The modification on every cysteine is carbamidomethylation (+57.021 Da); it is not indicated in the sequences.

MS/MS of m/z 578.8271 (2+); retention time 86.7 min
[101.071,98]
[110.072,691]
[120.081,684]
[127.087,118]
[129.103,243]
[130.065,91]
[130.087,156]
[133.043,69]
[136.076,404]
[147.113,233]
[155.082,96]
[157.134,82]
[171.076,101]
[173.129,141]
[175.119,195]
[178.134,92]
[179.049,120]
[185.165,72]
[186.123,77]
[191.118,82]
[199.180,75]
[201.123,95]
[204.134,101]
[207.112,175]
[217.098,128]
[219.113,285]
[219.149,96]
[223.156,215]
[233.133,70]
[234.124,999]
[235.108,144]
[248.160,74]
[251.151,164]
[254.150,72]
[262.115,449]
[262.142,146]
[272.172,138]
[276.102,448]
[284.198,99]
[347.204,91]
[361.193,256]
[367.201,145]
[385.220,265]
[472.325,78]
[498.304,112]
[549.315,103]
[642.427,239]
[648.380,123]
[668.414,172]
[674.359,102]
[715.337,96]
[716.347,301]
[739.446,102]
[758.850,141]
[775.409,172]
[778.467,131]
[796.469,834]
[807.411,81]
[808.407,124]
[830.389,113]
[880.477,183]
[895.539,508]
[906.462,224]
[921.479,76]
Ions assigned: 147.11 = y1 +K | 248.16 = y2 +T | 385.22 = y3 +H | 498.30 = y4 +I | 668.41 = y6 +GI | 739.45 = y7 +A | 796.47 = y8 +G | 895.54 = y9 +V | 262.12 = b2 +NF | 129.10 = y1-H2O | 130.09 = y1-NH3 | 778.47 = y8-H2O | 234.12 = a2 | 223.16 = int IH-CO | 251.15 = int IH | 284.20 = int GII | 110.07 = imm H | 120.08 = imm F
Best hit: NFVGAGIIHTK (99%)
Modifications: none
Molecular formula: C53H85N15O14
Mass error: -0.3 ppm
Matched intensity: 49%
Bonds covered: 8 of 10
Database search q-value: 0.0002
Precursor neutral mass: 1155.640 Da

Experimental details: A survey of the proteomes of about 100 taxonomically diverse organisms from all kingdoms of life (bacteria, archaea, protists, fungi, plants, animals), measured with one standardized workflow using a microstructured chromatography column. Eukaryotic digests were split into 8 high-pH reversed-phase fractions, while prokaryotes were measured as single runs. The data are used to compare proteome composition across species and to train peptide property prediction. The sample: organism: Gallus gallus; fraction: high-pH fraction 7. Peptides were produced with trypsin as the protease. Note that the data were acquired on Q Exactive with HCD fragmentation.